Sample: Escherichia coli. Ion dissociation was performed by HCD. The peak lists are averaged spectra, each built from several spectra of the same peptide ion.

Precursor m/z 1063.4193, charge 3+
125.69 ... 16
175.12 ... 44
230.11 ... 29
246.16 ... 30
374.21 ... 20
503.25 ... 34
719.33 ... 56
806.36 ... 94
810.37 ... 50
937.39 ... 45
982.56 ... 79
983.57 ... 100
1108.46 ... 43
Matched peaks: 175.12 -> y1 | 230.11 -> internal-AGT | 246.16 -> y2 | 374.21 -> y3 | 503.25 -> y4 | 719.33 -> y6 | 806.36 -> y7 | 937.39 -> y8 | 1108.46 -> y10
Peptide matches:
  NASNDGSEGMLGAGTGMDAN[Deamidated]GGN[Deamidated]GNMSSEEQAR (0.35)
  N[Deamidated]ASNDGSEGMLGAGTGMDANGGN[Deamidated]GNMSSEEQAR (0.20)
  N[Deamidated]ASNDGSEGMLGAGTGMDAN[Deamidated]GGNGNMSSEEQAR (0.10)
  NASN[Deamidated]DGSEGMLGAGTGMDANGGN[Deamidated]GNMSSEEQAR (0.10)